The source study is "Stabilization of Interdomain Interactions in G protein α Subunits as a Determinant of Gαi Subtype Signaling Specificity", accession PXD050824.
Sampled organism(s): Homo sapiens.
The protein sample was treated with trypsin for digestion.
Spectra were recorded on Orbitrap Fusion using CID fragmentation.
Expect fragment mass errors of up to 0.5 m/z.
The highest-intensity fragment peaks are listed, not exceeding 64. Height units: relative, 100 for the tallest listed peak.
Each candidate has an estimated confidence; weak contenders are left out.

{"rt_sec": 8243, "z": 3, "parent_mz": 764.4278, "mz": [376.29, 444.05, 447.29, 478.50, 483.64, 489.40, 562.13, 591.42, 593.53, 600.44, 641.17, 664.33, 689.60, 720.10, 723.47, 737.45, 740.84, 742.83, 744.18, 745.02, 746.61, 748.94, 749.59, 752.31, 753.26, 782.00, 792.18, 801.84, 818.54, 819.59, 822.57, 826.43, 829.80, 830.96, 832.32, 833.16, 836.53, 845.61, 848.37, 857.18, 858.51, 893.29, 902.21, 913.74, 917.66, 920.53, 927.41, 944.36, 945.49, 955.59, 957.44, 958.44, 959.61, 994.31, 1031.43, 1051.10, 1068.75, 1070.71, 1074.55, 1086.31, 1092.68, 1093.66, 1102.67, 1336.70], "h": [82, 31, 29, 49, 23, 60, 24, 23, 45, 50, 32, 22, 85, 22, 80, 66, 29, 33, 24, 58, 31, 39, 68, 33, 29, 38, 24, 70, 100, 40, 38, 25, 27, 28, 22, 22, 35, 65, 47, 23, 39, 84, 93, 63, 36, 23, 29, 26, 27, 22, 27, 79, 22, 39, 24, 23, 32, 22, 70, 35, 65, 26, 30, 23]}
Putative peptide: [TMT6plex]-IDASELSFPFHESILK[TMT6plex]
Estimated confidence: 99%
PTMs: a TMT 6/10/11-plex tag on the N-terminus and a TMT 6/10/11-plex tag on K16 | Calculated mass: 2290.2615 Da | Cleavages seen: 11 of 15 | Taxon: Homo sapiens | Precursor neutral mass: 2290.262 Da
Labelled peaks: 818.54 is y5, 902.21 is b14++, 689.60 is y4, 376.29 is y1, 958.44 is b15++, 801.84 is b12++, 737.45 is b11++, 845.61 is b13++, 1092.68 is b8, 489.40 is y2, 600.44 is y8++, 819.59 is y5 isotope, 858.51 is b6, 917.66 is y14++, 1102.67 is y7, 945.49 is b7, 1093.66 is b8 isotope, 1336.70 is b10, 591.42 is y8-H2O++, 955.59 is y6